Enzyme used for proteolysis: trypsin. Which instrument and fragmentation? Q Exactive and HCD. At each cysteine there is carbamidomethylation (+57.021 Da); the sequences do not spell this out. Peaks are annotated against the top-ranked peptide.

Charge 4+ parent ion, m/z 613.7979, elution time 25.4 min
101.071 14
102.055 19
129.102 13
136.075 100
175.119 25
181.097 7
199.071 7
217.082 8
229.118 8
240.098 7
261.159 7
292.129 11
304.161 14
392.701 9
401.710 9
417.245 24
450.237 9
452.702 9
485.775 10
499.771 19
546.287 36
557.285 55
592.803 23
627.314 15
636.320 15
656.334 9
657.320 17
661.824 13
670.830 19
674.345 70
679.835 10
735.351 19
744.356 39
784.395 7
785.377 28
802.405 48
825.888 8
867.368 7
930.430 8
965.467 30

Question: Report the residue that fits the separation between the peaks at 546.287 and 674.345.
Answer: The peaks are 128.058 apart, matching glutamine (Q) with residue mass 128.059.

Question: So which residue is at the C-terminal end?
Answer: Arginine (R)

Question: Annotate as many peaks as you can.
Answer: 175.119 (y(1)); 304.161 (y(2)); 417.245 (y(3)); 546.287 (y(4)); 674.345 (y(5)); 965.467 (y(7)); 401.710 (b(8)++); 450.237 (b(9)++); 499.771 (b(10)++); 557.285 (b(11)++); 592.803 (b(12)++); 636.320 (b(13)++); 679.835 (b(14)++); 744.356 (b(15)++); 825.888 (b(16)++); 656.334 (y(5)-H2O); 657.320 (y(5)-NH3); 627.314 (b(13)-H2O++); 670.830 (b(14)-H2O++); 735.351 (b(15)-H2O++); 199.071 (internal SE-H2O); 217.082 (internal SE); 292.129 (internal YQ); 101.071 (imm Q); 102.055 (imm E); 136.075 (imm Y)

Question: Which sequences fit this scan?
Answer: SKRQTSGGPVDASSEYQQELER
Confidence: 0.99

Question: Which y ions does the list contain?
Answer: y1, y2, y3, y4, y5 and y7.

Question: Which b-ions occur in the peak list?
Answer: b8, b9, b10, b11, b12, b13, b14, b15 and b16.